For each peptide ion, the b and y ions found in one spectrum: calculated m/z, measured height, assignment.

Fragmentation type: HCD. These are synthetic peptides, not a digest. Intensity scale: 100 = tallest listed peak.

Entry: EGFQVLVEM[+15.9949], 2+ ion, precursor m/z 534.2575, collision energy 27
166.053 100 y1
295.096 43 y2
394.164 16 y3
462.198 8 b4
507.248 14 y4
561.267 17 b5
606.317 5 y5
674.351 18 b6
773.419 8 b7
902.462 6 b8

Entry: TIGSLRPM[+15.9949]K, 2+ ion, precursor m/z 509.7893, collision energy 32
147.113 2 y1
215.139 26 b2
272.160 3 b3
391.201 4 y3
402.723 11 y7^2+
459.266 10 y8^2+
547.302 3 y4
628.378 3 b6
660.386 4 y5
747.418 6 y6
804.440 100 y7
917.524 2 y8

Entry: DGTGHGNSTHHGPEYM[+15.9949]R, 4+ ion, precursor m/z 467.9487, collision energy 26
173.056 23 b2
175.119 4 y1
243.112 8 y3^2+
322.154 8 y2
356.160 8 y5^2+
384.671 13 y6^2+
386.827 6 b12^3+
410.849 6 y10^3+
453.200 31 y7^2+
462.192 4 b14^3+
467.870 7 y12^3+
482.697 5 b10^2+
485.218 14 y3
513.557 23 y13^3+
521.730 18 y8^2+
532.564 28 y14^3+
551.226 4 b11^2+
566.246 72 y15^3+
572.254 7 y9^2+
579.737 5 b12^2+
585.253 100 y16^3+
614.260 8 y4
615.770 6 y10^2+
701.302 22 y12^2+
711.313 17 y5
768.334 22 y6

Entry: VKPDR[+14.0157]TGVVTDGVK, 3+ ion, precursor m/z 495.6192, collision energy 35
147.113 21 y1
228.171 5 b2
246.181 3 y2
303.203 22 y3
418.230 3 y4
519.277 4 y5
523.304 10 y10^2+
580.817 3 y11^2+
618.346 3 y6
620.338 7 b12^2+
629.344 100 y12^2+
693.391 4 y13^2+
711.415 2 b6
774.436 2 y8
875.483 2 y9

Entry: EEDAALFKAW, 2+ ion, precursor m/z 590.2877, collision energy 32
205.097 92 y1
259.092 27 b2
276.134 31 y2
374.119 19 b3
404.229 100 y3
445.157 12 b4
516.194 13 b5
551.298 98 y4
629.278 4 b6
664.382 65 y5
735.419 48 y6
806.456 15 y7
904.441 13 b8
921.483 21 y8
975.478 15 b9

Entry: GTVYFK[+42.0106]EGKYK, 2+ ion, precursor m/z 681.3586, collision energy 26
147.113 18 y1
159.076 13 b2
258.145 24 b3
310.176 30 y2
397.724 2 y6^2+
421.208 12 b4
438.271 5 y3
471.258 14 y7^2+
495.293 23 y4
552.790 100 y8^2+
568.277 5 b5
602.324 68 y9^2+
624.335 32 y5
652.848 10 y10^2+
738.382 5 b6
794.441 49 y6
867.425 5 b7
924.446 2 b8
941.509 75 y7
1052.541 4 b9
1104.572 73 y8
1203.641 10 y9
1215.604 11 b10

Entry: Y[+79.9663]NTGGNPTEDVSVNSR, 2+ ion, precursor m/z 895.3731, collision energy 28
175.119 2 y1
262.151 4 y2
358.080 15 b2
376.194 16 y3
459.128 10 b3
475.262 8 y4
516.149 2 b4
552.270 9 y10^2+
562.294 33 y5
573.170 4 b5
609.291 3 y11^2+
661.363 10 y6
687.213 10 b6
716.837 8 y14^2+
776.390 19 y7
905.432 10 y8
1006.480 6 y9
1014.356 2 b9
1103.533 100 y10
1129.383 1 b10
1217.576 10 y11
1228.452 2 b11
1274.597 11 y12
1331.619 18 y13
1432.666 5 y14

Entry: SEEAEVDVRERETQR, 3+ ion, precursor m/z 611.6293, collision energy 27
217.082 25 b2
533.268 100 y4
537.294 62 y8^2+
808.903 25 y13^2+